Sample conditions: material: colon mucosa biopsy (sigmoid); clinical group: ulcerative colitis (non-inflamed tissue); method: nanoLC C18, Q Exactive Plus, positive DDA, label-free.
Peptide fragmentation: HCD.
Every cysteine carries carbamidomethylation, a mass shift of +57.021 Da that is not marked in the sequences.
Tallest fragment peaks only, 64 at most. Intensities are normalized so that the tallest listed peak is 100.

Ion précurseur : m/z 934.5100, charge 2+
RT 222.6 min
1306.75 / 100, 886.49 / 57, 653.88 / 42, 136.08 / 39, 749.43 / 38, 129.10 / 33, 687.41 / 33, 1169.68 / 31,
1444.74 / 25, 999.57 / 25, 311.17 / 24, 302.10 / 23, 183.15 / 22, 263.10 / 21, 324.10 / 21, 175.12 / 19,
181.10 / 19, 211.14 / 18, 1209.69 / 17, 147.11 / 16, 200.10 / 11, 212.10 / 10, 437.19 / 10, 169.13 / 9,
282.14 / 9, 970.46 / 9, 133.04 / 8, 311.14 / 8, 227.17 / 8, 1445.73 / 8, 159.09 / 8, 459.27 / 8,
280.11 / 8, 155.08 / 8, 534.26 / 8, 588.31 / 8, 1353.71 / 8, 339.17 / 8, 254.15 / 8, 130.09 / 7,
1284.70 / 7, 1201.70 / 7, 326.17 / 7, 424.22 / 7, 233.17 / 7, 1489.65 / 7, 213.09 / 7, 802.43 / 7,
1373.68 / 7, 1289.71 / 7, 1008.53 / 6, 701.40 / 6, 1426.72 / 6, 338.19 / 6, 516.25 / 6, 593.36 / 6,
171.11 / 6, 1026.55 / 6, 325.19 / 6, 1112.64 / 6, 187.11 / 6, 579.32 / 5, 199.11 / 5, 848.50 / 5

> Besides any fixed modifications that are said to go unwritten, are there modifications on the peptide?
Nope.

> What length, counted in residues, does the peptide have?
17 residues.

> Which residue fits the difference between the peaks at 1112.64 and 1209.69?
It works out to 97.05, which fits proline (P) (residue mass 97.05).

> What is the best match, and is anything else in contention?
1) FDEGLPPILNALEVQGR (confidence 90%)

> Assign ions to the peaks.
  175.12 y1
  263.10 b2
  302.10 internal-DEG
  459.27 y4
  588.31 y5
  653.88 y12++
  701.40 y6
  886.49 y8
  999.57 y9
  1112.64 y10
  1209.69 y11
  1289.71 y12-NH3
  1306.75 y12

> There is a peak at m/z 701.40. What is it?
The ion at m/z 701.40 is y6, corresponding to the last 6 residues (LEVQGR), charge 1+.